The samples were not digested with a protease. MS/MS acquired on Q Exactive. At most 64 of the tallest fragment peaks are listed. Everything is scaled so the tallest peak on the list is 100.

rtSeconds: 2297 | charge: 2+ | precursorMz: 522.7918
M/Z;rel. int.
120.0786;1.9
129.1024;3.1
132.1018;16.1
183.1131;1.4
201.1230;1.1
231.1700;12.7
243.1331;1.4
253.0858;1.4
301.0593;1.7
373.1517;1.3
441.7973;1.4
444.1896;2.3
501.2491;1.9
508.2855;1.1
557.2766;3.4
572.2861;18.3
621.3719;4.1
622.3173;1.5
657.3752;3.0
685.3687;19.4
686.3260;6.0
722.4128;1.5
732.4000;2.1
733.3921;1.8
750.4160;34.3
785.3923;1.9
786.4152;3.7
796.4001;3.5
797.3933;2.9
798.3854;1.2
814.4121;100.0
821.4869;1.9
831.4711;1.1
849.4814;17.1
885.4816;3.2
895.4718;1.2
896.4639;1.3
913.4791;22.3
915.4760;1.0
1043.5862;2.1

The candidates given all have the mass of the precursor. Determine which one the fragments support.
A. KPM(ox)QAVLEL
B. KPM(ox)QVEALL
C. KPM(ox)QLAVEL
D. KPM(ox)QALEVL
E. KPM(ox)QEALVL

D, which is KPM(ox)QALEVL. Matches among the b and y ions: 4 for A, 3 for B, 4 for C, 7 for D and 5 for E.

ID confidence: 0.99
Assigned peaks:
ion	m/z
y1	132.1018
y2	231.1700
b4	501.2491
b5	572.2861
b6	685.3687
b7	814.4121
b8	913.4791
b5-CH4SO	508.2855
b6-CH4SO	621.3719
b7-CH4SO	750.4160
b7-H2O	796.4001
b7-NH3	797.3933
b8-CH4SO	849.4814
b8-H2O	895.4718
a6	657.3752
a7	786.4152
a8	885.4816
int(LE)	243.1331
int(PM(ox)Q)	373.1517
int(PM(ox)QA)	444.1896
int(PM(ox)QAL)	557.2766